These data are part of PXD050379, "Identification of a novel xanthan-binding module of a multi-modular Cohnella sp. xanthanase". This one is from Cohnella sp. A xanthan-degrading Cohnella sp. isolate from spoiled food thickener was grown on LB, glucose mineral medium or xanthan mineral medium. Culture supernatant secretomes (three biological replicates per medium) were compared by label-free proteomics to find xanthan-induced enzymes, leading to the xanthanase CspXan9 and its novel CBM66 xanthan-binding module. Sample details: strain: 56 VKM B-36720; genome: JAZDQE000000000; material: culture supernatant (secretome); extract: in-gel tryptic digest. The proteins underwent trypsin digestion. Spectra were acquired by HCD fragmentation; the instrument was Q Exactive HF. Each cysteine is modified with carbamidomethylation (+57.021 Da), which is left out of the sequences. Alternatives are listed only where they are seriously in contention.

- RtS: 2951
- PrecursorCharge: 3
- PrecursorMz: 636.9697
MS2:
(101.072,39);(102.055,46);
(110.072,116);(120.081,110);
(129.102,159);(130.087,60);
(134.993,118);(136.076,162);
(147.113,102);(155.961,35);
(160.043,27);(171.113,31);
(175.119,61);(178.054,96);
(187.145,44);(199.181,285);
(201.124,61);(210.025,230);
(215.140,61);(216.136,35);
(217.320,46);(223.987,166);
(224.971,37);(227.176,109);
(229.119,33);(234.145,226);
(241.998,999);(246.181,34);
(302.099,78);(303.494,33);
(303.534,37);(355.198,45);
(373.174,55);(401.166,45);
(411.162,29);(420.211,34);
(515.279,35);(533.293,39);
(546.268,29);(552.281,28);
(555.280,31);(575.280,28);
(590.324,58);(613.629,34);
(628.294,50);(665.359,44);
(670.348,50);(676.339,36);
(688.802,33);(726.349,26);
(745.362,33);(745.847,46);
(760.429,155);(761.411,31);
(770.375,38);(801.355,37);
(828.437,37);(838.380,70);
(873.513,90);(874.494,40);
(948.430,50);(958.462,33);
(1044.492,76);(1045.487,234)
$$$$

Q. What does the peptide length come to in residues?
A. Peptide length = 17 residues.

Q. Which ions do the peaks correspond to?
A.
| m/z | ion |
|---|---|
| 147.113 | y1+ |
| 234.145 | y2+ |
| 420.211 | y4+ |
| 533.293 | y5+ |
| 670.348 | y6+ |
| 676.339 | y12++ |
| 411.162 | b4+ |
| 801.355 | b8+ |
| 948.430 | b9+ |
| 688.802 | b12++ |
| 838.380 | b15++ |
| 129.102 | y1-H2O+ |
| 130.087 | y1-NH3+ |
| 216.136 | y2-H2O+ |
| 515.279 | y5-H2O+ |
| 546.268 | y9-NH3++ |
| 101.072 | Imm-Q |
| 110.072 | Imm-H |
| 120.081 | Imm-F |
| 136.076 | Imm-Y |

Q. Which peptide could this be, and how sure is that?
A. AN[Deamidated]SHFATAFYQHLADSK (0.95)

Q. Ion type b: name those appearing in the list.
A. b4, b8, b9, b12 and b15.

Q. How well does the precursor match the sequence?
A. The mass error is +3.7 ppm, as the calculated m/z is 636.9674.

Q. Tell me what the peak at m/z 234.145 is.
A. Identity of m/z 234.145: y2+ - the last 2 residues (SK), charge 1+.